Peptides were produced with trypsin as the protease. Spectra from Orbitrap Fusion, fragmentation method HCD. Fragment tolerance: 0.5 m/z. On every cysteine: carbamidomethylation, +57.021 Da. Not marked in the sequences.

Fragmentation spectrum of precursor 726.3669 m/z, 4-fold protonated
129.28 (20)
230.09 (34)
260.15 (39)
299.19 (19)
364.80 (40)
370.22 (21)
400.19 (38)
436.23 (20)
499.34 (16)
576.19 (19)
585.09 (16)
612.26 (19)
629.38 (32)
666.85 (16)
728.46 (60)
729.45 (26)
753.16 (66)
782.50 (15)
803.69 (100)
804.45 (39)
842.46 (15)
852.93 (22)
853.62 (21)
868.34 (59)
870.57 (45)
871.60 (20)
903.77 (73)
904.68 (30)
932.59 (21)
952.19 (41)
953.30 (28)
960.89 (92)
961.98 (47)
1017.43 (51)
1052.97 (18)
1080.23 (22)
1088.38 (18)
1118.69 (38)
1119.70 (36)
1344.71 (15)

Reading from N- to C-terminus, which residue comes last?
It is lysine (K).

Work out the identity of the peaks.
{"y14++": 803.69, "y17++": 960.89, "y16++": 903.77, "y13++": 753.16, "b7+ or b15++": 728.46, "y15++": 868.34, "y18++": 1017.43, "b9+": 870.57, "b7++": 364.80, "y2+": 260.15, "y7+": 804.45, "y9+": 1118.69, "b2+": 230.09, "b6+": 629.38, "y8+": 932.59, "b9+ M+1": 871.60, "b6-NH3+": 612.26, "y20++": 1088.38, "y19++": 1052.97, "b12++": 585.09, "b8-NH3+": 782.50, "a9+": 842.46}

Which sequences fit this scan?
TQLDGNVAALNAETGETVWKVENSDIK (prob. 0.99)

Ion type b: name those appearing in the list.
b2, b6, b7, b9 and b12.